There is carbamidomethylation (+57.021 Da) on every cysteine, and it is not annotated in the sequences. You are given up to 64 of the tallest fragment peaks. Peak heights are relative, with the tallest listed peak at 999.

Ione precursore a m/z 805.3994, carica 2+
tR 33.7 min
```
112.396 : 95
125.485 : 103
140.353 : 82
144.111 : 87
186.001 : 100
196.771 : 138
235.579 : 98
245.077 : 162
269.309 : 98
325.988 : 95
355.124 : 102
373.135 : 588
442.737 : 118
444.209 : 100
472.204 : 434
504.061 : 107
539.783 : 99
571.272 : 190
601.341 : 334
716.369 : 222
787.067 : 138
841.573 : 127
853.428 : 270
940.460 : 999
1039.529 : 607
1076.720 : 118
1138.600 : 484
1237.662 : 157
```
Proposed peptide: DEQVVVSHDANLQR [99%]
Matched intensity: 74% | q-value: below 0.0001 | Source protein: Glycerophosphodiester phosphodiesterase domain containing 1 (gdpd1, A0A8C4E752) | Organism: Dicentrarchus labrax | Order not fixed by the main ion series: D1-E2, A10-R14
Peak annotations: b2 at 245.077; b3-H2O at 355.124; b3 at 373.135; a4 at 444.209; b4 at 472.204; b5 at 571.272; y5 at 601.341; y6 at 716.369; y7 at 853.428; y8 at 940.460; y9 at 1039.529; y10 at 1138.600; y11 at 1237.662

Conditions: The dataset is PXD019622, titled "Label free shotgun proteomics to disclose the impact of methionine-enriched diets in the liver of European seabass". Organism: Dicentrarchus labrax. The sample: material: liver; time: 85 days of feeding. Peptides were produced with trypsin as the protease. Run on Q Exactive.